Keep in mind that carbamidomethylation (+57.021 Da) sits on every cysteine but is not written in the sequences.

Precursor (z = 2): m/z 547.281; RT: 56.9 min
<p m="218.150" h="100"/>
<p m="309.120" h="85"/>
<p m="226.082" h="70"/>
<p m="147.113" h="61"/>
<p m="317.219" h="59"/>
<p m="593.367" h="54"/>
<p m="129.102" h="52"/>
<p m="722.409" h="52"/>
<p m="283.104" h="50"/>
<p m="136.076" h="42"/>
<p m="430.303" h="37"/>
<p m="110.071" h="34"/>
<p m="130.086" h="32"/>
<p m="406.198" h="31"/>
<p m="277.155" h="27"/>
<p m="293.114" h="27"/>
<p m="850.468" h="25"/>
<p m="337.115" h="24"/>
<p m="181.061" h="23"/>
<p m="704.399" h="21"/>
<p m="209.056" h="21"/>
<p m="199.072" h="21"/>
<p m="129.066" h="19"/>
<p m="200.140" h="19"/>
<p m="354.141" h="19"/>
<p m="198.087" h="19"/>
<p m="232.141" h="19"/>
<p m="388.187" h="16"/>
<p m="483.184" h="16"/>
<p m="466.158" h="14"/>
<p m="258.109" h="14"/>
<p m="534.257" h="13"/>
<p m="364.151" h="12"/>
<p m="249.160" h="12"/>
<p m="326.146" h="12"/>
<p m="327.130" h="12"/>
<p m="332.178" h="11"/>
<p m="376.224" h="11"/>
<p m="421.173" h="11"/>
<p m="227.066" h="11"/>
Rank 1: ENGAEYLVAK (0.99)
Theoretical neutral mass: 1092.5451 Da | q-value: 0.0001 | Organism: Fusobacterium nucleatum | Neutral mass: 1092.547 Da | Residues whose order the peaks leave open: E1-N2, G3-A4
Fragment ions: 218.150 (y2), 226.082 (b2-H2O), 147.113 (y1), 317.219 (y3), 593.367 (y5), 129.102 (y1-H2O), 722.409 (y6), 283.104 (b3-H2O), 136.076 (imm. Y), 430.303 (y4), 130.086 (y1-NH3), 406.198 (internal EYL), 277.155 (internal YL), 293.114 (internal EY), 850.468 (y8), 704.399 (y6-H2O), 129.066 (internal GA), 200.140 (y2-H2O), 354.141 (b4-H2O), 388.187 (internal EYL-H2O), 483.184 (b5-H2O), 258.109 (internal GAE), 364.151 (internal AEY), 249.160 (internal YL-CO), 376.224 (internal YLV), 421.173 (internal GAEY), 227.066 (b2-NH3)

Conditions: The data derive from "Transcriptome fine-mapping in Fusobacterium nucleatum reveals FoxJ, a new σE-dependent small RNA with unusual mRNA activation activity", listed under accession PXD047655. In terms of species, the sample is from Fusobacterium nucleatum subsp. nucleatum ATCC 23726. Recorded for this sample: strain: ATCC 23726; material: cells; genome: NZ_CP028109.1. Proteins were proteolysed with trypsin. Instrument: Orbitrap Fusion, HCD.